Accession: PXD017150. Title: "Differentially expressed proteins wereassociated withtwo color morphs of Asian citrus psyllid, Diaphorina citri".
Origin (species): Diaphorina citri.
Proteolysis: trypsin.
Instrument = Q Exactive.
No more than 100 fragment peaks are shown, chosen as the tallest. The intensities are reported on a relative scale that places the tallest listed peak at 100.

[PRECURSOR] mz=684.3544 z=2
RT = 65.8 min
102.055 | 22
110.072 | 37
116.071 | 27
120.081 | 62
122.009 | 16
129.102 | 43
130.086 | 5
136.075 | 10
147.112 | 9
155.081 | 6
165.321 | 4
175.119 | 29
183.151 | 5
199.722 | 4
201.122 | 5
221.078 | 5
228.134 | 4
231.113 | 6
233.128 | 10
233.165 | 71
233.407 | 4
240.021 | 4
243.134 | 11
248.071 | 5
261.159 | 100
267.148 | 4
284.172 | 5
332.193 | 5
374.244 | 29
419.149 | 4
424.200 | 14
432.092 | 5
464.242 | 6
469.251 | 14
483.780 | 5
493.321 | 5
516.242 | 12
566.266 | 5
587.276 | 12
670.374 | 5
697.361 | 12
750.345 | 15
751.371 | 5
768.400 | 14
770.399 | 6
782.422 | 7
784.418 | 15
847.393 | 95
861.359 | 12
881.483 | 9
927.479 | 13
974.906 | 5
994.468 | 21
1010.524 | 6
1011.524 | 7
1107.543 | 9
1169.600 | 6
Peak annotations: 175.119 [y1+] | 516.242 [y4+] | 587.276 [y5+] | 750.345 [y6+] | 847.393 [y7+] | 424.200 [y7++] | 994.468 [y8+] | 1107.543 [y9+] | 261.159 [b2+] | 374.244 [b3+] | 233.165 [a2+] | 102.055 [Imm-E] | 120.081 [Imm-F] | 136.075 [Imm-Y]
Potential peptides:
  FLLFPYAPEDR (99%)
Modified residues: none; Precursor mass error: +1.5 ppm; Intensity explained: 56%; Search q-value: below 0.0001; Precursor neutral mass: 1366.694 Da; Order not fixed by the main ion series: F1-L2, P8-D10